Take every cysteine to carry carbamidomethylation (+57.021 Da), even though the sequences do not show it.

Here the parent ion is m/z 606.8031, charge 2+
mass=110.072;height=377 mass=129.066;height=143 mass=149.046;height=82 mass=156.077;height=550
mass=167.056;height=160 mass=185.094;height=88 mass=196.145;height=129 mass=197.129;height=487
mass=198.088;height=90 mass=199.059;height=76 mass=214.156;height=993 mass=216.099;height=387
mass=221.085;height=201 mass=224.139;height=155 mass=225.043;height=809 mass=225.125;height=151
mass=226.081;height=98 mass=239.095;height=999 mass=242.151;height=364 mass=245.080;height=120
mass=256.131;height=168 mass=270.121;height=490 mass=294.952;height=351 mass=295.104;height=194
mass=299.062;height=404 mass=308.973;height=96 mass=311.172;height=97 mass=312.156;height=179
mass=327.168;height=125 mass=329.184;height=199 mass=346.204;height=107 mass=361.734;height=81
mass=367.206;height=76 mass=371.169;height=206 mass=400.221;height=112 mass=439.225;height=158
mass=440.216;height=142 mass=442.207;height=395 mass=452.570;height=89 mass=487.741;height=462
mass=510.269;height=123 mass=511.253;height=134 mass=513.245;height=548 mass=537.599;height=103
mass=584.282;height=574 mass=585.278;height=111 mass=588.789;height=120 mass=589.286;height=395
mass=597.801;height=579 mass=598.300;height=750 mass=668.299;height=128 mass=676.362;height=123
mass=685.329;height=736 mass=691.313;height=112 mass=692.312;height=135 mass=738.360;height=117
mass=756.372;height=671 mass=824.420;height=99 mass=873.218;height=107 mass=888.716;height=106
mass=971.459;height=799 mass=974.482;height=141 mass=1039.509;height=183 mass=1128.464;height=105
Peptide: QLSQATAAATNH
Confidence in the match: firm
Elemental formula: C49H81N17O19; Theoretical neutral mass: 1211.5895 Da; Share of listed intensity explained: 57%; Precursor neutral mass: 1211.592 Da
Peaks accounted for: Imm-H at 110.072; y1 at 156.077; int. SQ-H2O at 198.088; a2 at 214.156; int. SQ at 216.099; b2-H2O at 224.139; b2-NH3 at 225.125; b2 at 242.151; y2 at 270.121; b3-H2O at 311.172; b3-NH3 at 312.156; b3 at 329.184; y3 at 371.169; int. LSQA at 400.221; b4-NH3 at 440.216; y4 at 442.207; b5-H2O at 510.269; b5-NH3 at 511.253; y5 at 513.245; y6 at 584.282; prec-H2O 2+ at 597.801; prec-H2O 2+ iso1 at 598.300; y7-NH3 at 668.299; y7 at 685.329; y8-H2O at 738.360; y8 at 756.372; y10 at 971.459

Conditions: This one is from Homo sapiens. Ions fragmented via HCD.